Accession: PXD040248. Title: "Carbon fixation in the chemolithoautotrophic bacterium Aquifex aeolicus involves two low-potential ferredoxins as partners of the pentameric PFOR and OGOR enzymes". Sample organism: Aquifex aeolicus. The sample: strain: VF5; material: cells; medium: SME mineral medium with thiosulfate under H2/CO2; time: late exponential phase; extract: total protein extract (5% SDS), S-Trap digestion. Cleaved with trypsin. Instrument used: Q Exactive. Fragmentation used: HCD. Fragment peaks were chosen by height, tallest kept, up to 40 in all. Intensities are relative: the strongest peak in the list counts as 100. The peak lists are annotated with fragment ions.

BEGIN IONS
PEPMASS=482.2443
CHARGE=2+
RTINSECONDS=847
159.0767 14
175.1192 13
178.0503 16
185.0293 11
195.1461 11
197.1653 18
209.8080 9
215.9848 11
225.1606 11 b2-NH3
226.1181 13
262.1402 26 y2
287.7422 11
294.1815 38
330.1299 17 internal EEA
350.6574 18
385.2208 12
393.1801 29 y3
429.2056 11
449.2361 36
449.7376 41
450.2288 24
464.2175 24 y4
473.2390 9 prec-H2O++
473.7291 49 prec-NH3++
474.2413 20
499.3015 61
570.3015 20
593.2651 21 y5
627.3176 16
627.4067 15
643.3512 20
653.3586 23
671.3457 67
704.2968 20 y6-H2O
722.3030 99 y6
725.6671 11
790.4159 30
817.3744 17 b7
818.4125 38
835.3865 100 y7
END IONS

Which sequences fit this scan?
KLEEAMDK
Assignment confidence: 0.99
Looks chimeric with: RVENATFK (2+), giving y2 294.18, b3 385.22, b5 570.30, b6 671.35, b7 818.41